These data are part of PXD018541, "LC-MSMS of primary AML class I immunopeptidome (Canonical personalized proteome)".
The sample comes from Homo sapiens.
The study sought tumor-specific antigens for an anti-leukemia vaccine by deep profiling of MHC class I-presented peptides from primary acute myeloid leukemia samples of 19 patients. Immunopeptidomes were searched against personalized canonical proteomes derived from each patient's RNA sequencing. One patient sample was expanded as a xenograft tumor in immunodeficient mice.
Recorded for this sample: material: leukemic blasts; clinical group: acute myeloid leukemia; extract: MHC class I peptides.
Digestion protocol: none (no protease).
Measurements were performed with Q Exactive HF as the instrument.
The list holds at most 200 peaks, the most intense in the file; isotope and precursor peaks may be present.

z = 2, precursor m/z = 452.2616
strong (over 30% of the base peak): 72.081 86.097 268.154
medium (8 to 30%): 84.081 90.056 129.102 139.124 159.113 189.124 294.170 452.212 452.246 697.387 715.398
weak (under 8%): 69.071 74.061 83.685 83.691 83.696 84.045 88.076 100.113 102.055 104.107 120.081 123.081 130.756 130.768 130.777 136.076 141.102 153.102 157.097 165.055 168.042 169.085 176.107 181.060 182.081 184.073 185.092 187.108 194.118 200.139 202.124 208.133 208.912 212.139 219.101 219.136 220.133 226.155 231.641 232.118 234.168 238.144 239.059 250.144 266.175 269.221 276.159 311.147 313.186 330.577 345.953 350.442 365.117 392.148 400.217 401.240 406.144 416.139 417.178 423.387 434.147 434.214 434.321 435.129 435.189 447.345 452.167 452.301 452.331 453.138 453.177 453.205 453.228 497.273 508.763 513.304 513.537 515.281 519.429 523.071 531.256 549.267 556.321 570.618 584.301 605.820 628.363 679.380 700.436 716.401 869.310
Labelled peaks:
72.081	imm(V)
86.097	imm(L/I)
84.081	imm(K-NH3)
697.387	b7-H2O
90.056	y1
715.398	b7
189.124	y2
159.113	int. SV-CO
187.108	int. SV
515.281	b5
185.092	b2
157.097	a2
74.061	imm(T)
497.273	b5-H2O
628.363	b6
226.155	int. PK
313.186	b3
401.240	int. TISV
276.159	y3
716.401	b7 isotope
Putative IDs:
1) SPKTTISVA | 98%
Mods: none; Chemical formula: C39H70N10O14; Mass error: +1.5 ppm; Explained intensity: 43%; Bonds covered: 6 of 8; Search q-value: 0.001; Observed mass: 902.509 Da; Order taken from the database: S1-P2